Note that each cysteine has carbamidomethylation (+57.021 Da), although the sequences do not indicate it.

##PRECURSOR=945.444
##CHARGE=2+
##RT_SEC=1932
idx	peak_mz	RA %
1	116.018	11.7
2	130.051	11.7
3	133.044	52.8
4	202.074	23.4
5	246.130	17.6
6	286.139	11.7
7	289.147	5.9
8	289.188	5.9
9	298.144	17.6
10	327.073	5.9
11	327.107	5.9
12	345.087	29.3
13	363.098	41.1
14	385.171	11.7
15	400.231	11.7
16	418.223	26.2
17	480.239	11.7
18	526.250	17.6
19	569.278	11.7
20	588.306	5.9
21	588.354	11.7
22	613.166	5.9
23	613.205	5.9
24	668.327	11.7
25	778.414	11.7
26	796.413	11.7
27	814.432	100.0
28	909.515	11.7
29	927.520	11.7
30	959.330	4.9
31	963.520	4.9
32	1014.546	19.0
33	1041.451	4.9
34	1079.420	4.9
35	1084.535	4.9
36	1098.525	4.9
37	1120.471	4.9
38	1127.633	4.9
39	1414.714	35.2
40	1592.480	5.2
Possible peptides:
1. DSCIDGDLSIPEAVEAAK: 90%
Modifications: only the fixed ones; From protein: Protein fluG (LOC101500433, A0A1S2Y255); Protein's organism: Cicer arietinum; Precursor neutral mass: 1888.873 Da; Stretches of unproven order: D1-C3, D5-D7, P11-E15, A16-K18
Ion assignments: 289.188 y3, 814.432 y8, 927.520 y9, 1014.546 y10, 1127.633 y11, 1414.714 y14, 363.098 b3, 796.413 y8-H2O, 909.515 y9-H2O, 345.087 b3-H2O, 286.139 internal-IDG, 526.250 internal-PEAVE, 133.044 immonium C(cam)

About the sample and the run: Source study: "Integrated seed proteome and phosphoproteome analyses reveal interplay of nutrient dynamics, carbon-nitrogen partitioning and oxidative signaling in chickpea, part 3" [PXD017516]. organism=Cicer arietinum. Phosphoproteome study of chickpea seeds across three sequential developmental phases (nutrient synthesis, accumulation and utilization), spanning the photoheterotrophic developing seed to mature and germinating seeds. TiO2-enriched phosphopeptides from each phase were analysed in triplicate. The sample: material: seed; extract: TiO2 phosphopeptide enrichment. Digestion of the proteins employed trypsin. Spectrometer: TripleTOF 6600.